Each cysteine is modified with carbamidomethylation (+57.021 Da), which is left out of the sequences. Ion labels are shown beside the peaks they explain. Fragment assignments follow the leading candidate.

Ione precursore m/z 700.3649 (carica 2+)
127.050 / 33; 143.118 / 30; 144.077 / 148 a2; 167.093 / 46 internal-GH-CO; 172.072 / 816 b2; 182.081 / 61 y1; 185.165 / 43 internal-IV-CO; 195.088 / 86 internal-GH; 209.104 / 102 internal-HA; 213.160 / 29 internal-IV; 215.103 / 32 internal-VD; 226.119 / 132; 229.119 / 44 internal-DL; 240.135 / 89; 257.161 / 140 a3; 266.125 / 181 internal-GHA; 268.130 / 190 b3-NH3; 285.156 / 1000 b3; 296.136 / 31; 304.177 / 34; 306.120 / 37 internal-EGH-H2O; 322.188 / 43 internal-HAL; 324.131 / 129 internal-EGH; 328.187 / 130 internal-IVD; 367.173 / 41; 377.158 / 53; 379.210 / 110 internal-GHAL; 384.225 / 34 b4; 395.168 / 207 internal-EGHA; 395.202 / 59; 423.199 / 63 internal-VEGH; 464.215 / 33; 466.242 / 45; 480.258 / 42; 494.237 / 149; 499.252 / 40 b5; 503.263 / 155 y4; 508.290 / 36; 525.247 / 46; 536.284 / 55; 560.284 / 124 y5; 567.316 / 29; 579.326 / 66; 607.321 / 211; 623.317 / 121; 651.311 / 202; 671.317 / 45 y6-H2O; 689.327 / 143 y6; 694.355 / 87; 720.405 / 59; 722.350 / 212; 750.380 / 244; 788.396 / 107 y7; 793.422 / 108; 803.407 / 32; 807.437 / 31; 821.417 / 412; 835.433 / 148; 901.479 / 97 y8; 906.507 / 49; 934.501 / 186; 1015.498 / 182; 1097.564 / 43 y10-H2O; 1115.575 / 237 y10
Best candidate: NGIVDLVEGHALY
Certainty: 99%
Mods: none | Chemical formula: C63H98N16O20 | Monoisotopic mass: 1398.7143 Da | Precursor error: +0.7 ppm | Intensity explained: 59% | Backbone bonds with an ion: 9 of 12 | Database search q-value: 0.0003 | Protein: Elongation factor G, mitochondrial (gfm-1, Q9XV52)

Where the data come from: Taxonomy: Caenorhabditis elegans. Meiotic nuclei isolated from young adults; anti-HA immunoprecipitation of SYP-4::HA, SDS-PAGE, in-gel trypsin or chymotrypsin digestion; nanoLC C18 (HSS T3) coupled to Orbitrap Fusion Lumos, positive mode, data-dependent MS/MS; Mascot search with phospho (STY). The proteins were cleaved with chymotrypsin.